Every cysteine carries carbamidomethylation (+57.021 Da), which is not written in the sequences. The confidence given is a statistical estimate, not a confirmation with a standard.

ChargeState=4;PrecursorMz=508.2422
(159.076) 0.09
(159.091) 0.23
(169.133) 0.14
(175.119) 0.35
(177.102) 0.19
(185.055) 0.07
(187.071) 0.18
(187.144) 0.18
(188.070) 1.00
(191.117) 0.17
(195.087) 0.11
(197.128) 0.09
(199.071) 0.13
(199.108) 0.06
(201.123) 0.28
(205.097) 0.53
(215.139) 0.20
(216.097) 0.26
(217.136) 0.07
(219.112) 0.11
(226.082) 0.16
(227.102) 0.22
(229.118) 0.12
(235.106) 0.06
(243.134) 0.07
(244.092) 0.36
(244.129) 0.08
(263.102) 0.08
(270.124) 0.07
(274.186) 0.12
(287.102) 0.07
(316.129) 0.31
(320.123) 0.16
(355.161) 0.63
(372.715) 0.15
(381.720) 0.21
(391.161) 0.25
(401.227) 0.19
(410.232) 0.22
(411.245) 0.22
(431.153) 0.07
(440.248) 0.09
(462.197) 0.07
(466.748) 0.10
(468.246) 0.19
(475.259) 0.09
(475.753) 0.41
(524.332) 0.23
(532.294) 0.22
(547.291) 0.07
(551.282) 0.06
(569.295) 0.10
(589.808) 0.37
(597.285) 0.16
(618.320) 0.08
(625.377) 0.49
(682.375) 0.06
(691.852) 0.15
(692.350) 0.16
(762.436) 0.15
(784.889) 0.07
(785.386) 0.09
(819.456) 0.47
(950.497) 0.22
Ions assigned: 175.119 (y1), 274.186 (y2), 411.245 (y3), 524.332 (y4), 625.377 (y5), 762.436 (y6), 381.720 (y6²⁺), 819.456 (y7), 410.232 (y7²⁺), 950.497 (y8), 475.753 (y8²⁺), 532.294 (y9²⁺), 589.808 (y10²⁺), 691.852 (y12²⁺), 784.889 (y14²⁺), 244.092 (b2), 391.161 (b3), 462.197 (b4), 372.715 (y6-H2O²⁺), 401.227 (y7-H2O²⁺), 466.748 (y8-H2O²⁺), 226.082 (b2-H2O), 216.097 (a2), 159.076 (int GE-CO), 177.102 (int GF-CO), 187.071 (int GE), 187.144 (int TL-CO), 191.117 (int FA-CO), 195.087 (int GH), 197.128 (int TL-H2O), 201.123 (int DL-CO), 205.097 (int GF), 215.139 (int TL), 219.112 (int FA), 229.118 (int DL), 235.106 (int FD-CO), 263.102 (int FD), 320.123 (int GFD), 692.350 (y12²⁺ iso1), 785.386 (y14²⁺ iso1)
Leading candidate: NEFAGEGFDLMGHTLHVR
Est. probability: 0.99
Alternative assignments: none found
Chemical formula: C89H132N26O27S
Calculated mass: 2028.9476 Da
Precursor mass error: -3.9 ppm
Bonds covered: 14 of 17
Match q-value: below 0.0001
Protein match: Poly(3-hydroxyalkanoate) polymerase (phaC, Q5LTW8)
Species: Ruegeria pomeroyi
Measured neutral mass: 2028.940 Da

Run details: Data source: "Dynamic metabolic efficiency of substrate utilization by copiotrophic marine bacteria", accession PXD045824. Species in the dataset: Alteromonas macleodii and Ruegeria pomeroyi DSS-3. The sample: strain: DSS-3; material: cells; medium: acetate. Protein cleavage by trypsin. Spectra from Orbitrap Fusion.